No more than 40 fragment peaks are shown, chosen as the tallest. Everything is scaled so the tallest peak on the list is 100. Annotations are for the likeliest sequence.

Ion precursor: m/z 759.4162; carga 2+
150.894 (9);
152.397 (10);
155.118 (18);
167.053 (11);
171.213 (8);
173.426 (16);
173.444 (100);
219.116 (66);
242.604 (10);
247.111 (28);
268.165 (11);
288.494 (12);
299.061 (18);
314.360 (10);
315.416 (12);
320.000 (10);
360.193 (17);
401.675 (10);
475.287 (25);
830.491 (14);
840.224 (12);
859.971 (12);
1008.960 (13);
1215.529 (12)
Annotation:
- a2, 219.116
- b2, 247.111
- y5, 475.287
- b3, 360.193
- y8, 830.491
Likeliest peptide: M[+15.9949]VIDNVELLGAVTK [0.90]
Theoretical neutral mass: 1516.8171 Da
Mass error: +0.5 ppm
Backbone bonds with an ion: 4 of 13
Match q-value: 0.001
Neutral mass: 1516.818 Da

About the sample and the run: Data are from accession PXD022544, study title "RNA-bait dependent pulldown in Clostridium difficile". In terms of species, the sample is from Clostridioides difficile 630. Sample conditions: strain: 630; material: cell lysate; extract: RNA-bait pull-down eluate (streptavidin beads). Cleaved with trypsin. How were the spectra acquired? On Orbitrap Fusion, using HCD.